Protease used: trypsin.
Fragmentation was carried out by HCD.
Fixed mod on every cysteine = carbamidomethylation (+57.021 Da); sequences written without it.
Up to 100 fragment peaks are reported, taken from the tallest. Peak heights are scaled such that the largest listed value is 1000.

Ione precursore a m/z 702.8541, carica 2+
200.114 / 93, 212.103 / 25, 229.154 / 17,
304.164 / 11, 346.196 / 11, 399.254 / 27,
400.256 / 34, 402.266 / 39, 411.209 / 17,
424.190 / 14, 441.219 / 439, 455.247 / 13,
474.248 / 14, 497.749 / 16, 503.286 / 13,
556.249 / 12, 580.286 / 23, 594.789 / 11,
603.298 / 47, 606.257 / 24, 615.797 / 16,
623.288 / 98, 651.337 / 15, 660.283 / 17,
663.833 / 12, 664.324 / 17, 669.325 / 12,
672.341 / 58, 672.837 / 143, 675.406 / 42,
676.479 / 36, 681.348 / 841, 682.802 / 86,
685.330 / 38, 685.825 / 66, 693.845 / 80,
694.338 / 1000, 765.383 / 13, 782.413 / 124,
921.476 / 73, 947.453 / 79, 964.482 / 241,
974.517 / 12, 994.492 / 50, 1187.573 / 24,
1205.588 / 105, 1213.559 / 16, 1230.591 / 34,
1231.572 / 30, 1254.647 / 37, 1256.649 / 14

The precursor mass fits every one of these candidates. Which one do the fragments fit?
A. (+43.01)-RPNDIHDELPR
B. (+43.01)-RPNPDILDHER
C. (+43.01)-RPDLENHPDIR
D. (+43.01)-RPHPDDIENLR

The peptide is (+43.01)-RPNPDILDHER (B).

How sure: 0.99
Peaks accounted for: y2 at 304.164; y3 at 441.219; y4 at 556.249; y5 at 669.325; y6 at 782.413; y8 at 994.492; y8 2+ at 497.749; y10 at 1205.588; y10 2+ at 603.298; b1 at 200.114; b3 at 411.209; b5 at 623.288; b8 at 964.482; b10 at 1230.591; b10 2+ at 615.797; y3-NH3 at 424.190; y6-NH3 at 765.383; y10-H2O at 1187.573; y10-NH3 2+ at 594.789; b5-NH3 at 606.257; b8-NH3 at 947.453; b10-NH3 at 1213.559; precursor-H2O 2+ at 693.845; precursor-NH3 2+ at 694.338; PN internal at 212.103